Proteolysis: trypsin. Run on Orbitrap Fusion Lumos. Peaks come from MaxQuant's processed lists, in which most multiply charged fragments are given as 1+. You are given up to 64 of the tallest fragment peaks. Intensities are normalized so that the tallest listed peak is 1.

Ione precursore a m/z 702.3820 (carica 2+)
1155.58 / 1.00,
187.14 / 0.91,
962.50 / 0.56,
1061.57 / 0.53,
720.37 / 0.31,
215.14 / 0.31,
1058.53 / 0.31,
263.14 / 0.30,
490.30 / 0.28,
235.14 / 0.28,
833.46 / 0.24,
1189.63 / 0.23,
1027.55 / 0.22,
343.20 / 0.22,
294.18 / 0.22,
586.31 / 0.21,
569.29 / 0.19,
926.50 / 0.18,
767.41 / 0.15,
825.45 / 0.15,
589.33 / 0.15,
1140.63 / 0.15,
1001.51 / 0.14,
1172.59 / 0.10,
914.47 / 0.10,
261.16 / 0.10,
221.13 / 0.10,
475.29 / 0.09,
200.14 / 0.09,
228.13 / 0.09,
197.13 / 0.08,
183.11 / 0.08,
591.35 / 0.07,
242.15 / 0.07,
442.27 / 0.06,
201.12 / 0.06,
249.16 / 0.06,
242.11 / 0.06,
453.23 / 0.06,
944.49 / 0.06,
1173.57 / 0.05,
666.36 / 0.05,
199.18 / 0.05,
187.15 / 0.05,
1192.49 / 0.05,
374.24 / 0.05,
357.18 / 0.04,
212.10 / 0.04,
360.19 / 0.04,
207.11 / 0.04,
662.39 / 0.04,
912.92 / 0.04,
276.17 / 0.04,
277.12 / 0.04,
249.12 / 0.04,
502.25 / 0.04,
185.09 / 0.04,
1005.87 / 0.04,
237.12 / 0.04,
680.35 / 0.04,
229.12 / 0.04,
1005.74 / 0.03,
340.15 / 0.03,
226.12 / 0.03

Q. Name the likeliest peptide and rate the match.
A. TLQVEIMNTLNK, 99%

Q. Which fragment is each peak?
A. a(2) = 187.14, b(2)-18 = 197.13, int(QV-28) = 200.14, int(VE-28) = 201.12, b(2) = 215.14, int(QV) = 228.13, int(VE) = 229.12, int(LQ) = 242.15, y(2) = 261.16, b(3) = 343.20, int(QVE) = 357.18, y(3) = 374.24, b(4) = 442.27, y(4) = 475.29, y(10)-18(2+) = 586.31, y(5) = 589.33, y(6) = 720.37, y(7) = 833.46, y(8)-18 = 944.49, y(8) = 962.50, y(9) = 1061.57, y(10)-17 = 1172.59, y(10) = 1189.63

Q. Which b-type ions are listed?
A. b2, b3 and b4.